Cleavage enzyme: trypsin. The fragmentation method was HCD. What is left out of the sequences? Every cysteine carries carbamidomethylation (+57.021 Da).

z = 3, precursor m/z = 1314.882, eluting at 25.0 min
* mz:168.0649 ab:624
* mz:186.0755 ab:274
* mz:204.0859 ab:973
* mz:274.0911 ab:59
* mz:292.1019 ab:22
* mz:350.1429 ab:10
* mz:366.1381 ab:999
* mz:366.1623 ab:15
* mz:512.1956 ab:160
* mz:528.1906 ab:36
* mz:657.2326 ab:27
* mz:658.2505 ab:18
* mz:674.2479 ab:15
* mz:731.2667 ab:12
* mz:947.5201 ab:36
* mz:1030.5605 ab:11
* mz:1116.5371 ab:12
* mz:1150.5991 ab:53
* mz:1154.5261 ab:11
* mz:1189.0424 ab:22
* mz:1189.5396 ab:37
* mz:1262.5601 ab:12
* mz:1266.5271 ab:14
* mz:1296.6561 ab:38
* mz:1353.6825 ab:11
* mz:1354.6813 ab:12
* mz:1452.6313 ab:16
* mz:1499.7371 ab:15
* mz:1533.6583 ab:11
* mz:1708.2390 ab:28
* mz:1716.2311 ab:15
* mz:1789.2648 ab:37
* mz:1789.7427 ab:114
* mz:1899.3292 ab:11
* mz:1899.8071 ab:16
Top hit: not identified
Neutral mass: 3941.624 Da